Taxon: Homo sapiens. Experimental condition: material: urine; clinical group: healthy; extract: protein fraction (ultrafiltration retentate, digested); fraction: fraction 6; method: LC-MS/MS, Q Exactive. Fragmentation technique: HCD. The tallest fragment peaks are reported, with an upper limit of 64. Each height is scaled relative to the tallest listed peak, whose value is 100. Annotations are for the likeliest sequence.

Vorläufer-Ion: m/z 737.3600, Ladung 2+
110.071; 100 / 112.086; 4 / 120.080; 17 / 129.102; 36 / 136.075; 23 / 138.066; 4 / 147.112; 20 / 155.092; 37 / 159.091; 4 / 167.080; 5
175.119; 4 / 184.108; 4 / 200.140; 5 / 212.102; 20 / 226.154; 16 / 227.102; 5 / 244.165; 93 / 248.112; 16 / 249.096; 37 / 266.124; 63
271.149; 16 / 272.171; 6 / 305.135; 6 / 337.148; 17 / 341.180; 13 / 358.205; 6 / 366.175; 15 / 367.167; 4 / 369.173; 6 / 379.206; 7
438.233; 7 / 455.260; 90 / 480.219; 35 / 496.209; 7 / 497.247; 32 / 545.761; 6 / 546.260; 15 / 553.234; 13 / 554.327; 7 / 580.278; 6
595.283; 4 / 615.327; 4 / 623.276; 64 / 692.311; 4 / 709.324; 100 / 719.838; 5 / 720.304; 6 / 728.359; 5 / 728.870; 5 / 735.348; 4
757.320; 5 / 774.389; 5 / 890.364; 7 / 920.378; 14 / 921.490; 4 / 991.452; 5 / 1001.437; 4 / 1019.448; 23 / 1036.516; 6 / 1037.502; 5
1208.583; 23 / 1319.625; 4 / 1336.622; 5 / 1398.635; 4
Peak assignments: 147.112 y1 +K | 244.165 y2 +P | 358.205 y3 +N | 455.260 y4 +P | 554.327 y5 +V | 921.490 y8 +FGY | 1036.516 y9 +D | 1208.583 y11 +TA | 1336.622 y12 +Q | 266.124 b2 +HQ | 367.167 b3 +T | 553.234 b5 +AD | 757.320 b7 +FG | 920.378 b8 +Y | 1019.448 b9 +V | 129.102 y1-H2O | 226.154 y2-H2O | 341.180 y3-NH3 | 438.233 y4-NH3 | 545.761 y10-NH3^2 | 1319.625 y12-NH3 | 248.112 b2-H2O | 249.096 b2-NH3 | 1001.437 b9-H2O | 991.452 a9 | 728.359 parent-H2O^2 | 184.108 internal-PN-CO | 212.102 internal-PN | 110.071 Imm-H | 120.080 Imm-F | 136.075 Imm-Y
Candidates:
#1 HQTADFGYVPNPK (almost certain)
Elemental formula: C67H96N18O20 | Calculated mass: 1472.7048 Da | Share of listed intensity explained: 60% | Backbone bonds with an ion: 11 of 12 | Source protein: Sialate O-acetylesterase (SIAE, Q9HAT2) | Taxon: Homo sapiens | Observed mass: 1472.705 Da | Order not shown by the fragments: F6-G7